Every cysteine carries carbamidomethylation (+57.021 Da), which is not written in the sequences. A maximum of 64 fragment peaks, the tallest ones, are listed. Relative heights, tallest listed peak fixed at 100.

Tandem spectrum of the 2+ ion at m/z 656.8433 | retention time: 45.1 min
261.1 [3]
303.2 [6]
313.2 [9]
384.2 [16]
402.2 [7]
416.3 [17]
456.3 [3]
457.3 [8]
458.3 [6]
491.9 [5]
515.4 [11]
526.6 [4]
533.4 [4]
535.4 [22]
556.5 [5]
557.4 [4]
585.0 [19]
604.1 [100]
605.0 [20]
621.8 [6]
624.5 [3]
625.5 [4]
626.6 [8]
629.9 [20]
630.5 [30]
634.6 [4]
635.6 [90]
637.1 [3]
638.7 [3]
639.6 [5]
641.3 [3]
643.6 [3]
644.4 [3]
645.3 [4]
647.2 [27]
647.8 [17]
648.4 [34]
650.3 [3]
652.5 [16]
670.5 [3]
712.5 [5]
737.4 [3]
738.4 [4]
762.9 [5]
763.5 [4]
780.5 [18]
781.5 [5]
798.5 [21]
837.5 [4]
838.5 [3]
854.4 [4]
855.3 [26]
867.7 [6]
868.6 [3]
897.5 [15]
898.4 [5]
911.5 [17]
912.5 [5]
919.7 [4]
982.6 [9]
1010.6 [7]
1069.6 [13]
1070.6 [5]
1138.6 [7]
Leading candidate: [+43.0058]-TVSAMQHVLQR [90%]
Elemental formula: C54H93N19O17S
Calculated monoisotopic mass: 1311.6718 Da
Share of listed intensity explained: 36%
Backbone bonds with an ion: 10 of 10
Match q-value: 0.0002
Protein: Pyridoxal kinase (Pdxk, Q8K183)
Organism: Mus musculus
Peak annotations: y3 = 416.3, y4 = 515.4, y5 = 652.5, y6 = 780.5, y7 = 911.5, y7++ = 456.3, y8 = 982.6, y8++ = 491.9, y9 = 1069.6, y9++ = 535.4, y10++ = 585.0, b4 = 402.2, b5 = 533.4, b7 = 798.5, b8 = 897.5, b9 = 1010.6, b10 = 1138.6, y6-NH3 = 763.5, b3-H2O = 313.2, b4-H2O = 384.2, p-H2O++ = 647.8, b8 isotope = 898.4, y7 isotope = 912.5, y9 isotope = 1070.6

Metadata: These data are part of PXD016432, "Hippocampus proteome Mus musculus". The sample derives from Mus musculus. enzyme=trypsin. The peptide ions were fragmented by CID; the mass spectrometer was Orbitrap Fusion ETD. Fragments were measured at unit resolution, so match them within 0.5 m/z.